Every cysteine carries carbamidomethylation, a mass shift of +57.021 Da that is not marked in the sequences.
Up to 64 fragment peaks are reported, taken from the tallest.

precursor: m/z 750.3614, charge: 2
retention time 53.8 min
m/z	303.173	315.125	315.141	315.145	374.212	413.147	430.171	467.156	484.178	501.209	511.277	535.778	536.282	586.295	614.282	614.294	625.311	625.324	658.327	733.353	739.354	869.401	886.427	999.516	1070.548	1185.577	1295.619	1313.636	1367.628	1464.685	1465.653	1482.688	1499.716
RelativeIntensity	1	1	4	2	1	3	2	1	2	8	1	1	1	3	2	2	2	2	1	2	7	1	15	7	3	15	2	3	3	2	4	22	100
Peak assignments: 1499.716 (p), 886.427 (y7), 1185.577 (y10), 501.209 (b4), 999.516 (y8), 739.354 (y6), 1313.636 (y11), 1070.548 (y9), 413.147 (b3-NH3), 586.295 (a5), 1295.619 (y11-H2O), 614.294 (b5), 315.145 (b2), 430.171 (b3), 484.178 (b4-NH3), 625.311 (y5), 869.401 (y7-NH3), 536.282 (y9^2+ M+1), 535.778 (y9^2+), 511.277 (y4), 374.212 (y3), 303.173 (y2)
Shortlist:
  WQDAIFNNHAQR [99%]
Modifications: none
Theoretical neutral mass: 1498.7066 Da
Intensity explained: 81%
Backbone bonds with an ion: 10 of 11
Organism: Flavobacterium johnsoniae
Order not shown by the fragments: Q11-R12

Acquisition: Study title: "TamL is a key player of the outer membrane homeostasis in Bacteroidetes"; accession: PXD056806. Sample source (organism): Flavobacterium johnsoniae. Experimental condition: medium: CYE medium. Protease: trypsin. Spectra were acquired on timsTOF Pro.